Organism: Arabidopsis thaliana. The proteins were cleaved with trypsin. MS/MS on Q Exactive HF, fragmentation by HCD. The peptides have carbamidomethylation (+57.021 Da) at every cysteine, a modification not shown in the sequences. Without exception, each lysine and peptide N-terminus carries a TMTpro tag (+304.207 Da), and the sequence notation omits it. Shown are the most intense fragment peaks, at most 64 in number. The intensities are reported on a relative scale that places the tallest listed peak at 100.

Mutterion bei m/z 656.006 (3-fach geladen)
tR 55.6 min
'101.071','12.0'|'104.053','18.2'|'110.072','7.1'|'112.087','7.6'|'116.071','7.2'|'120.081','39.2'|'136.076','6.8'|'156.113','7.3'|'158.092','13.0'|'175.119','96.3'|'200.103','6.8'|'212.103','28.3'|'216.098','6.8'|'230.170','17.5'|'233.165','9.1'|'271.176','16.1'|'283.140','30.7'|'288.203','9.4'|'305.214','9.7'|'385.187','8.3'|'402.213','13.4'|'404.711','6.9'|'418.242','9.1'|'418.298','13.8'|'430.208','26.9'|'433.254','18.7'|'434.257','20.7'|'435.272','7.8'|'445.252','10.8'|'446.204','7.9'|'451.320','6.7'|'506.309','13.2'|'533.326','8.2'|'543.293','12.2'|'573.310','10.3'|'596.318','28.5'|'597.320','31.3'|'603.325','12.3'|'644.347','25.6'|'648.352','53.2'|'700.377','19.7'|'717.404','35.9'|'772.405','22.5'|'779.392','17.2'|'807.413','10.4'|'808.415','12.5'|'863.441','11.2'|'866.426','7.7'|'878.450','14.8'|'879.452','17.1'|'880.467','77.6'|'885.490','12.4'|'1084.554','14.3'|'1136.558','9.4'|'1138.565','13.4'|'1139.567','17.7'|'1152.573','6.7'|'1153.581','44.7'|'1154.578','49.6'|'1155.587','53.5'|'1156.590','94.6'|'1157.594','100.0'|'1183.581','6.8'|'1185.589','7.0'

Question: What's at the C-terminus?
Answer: Arginine, symbol R.

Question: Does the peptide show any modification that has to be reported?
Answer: No reportable modification.

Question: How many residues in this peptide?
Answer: Residue count: 15.

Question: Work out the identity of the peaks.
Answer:
mz,ion
175.119,y(1) +R
445.252,y(4) +AAQ
573.310,y(5) +Q
644.347,y(6) +A
772.405,y(7) +Q
885.490,y(8) +L
418.298,b(1) +I
533.326,b(2) +D
648.352,b(3) +D
779.392,b(4) +M
866.426,b(5) +S
158.092,y(1)-NH3
101.071,imm. Q
104.053,imm. M
112.087,imm. R-NH3
305.214,intact tag

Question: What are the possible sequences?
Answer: IDDMSSQLQAQAAQR 99%

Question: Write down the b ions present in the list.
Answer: b1, b2, b3, b4 and b5.

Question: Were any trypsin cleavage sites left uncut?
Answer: No missed cleavages.